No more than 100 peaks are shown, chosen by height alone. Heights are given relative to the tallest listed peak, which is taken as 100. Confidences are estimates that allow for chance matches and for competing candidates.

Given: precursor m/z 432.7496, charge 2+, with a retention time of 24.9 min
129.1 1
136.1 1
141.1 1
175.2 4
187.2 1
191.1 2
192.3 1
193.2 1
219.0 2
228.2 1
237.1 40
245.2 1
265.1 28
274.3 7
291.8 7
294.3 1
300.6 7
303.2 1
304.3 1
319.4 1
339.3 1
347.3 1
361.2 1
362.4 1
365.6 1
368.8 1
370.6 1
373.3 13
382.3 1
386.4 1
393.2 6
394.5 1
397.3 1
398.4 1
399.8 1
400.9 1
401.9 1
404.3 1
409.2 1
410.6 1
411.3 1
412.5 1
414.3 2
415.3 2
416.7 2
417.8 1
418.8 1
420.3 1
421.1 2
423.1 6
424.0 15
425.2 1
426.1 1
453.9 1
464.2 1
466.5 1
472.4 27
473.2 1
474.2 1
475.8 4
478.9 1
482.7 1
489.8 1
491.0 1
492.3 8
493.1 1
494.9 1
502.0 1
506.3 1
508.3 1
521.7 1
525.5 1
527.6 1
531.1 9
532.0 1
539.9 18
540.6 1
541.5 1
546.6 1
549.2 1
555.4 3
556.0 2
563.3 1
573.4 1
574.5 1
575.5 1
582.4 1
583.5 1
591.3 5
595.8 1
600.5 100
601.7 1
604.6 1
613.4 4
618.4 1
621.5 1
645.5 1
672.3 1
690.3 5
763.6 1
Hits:
1. TYQVVVR, 99%
Formula: C39H65N11O11; Theoretical neutral mass: 863.4865 Da; Backbone bonds with an ion: 5 of 6; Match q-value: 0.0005; Neutral mass: 863.485 Da
Peak assignments: 175.2 y_1+ +R | 274.3 y_2+ +V | 373.3 y_3+ +V | 472.4 y_4+ +V | 600.5 y_5+ +Q | 300.6 y_5++ | 265.1 b_2+ +TY | 393.2 b_3+ +Q | 492.3 b_4+ +V | 591.3 b_5+ +V | 690.3 b_6+ +V | 237.1 a_2+ | 424.0 prec-H2O++ | 473.2 y_4+ isotope | 493.1 b_4+ isotope | 601.7 y_5+ isotope

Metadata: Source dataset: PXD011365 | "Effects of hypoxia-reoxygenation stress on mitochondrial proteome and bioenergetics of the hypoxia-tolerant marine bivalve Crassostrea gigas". This one is from Magallana gigas. Sample conditions: material: gill mitochondria. The sample was digested using trypsin. Precursor fragmentation: CID. Expect fragment mass errors of up to 0.5 m/z.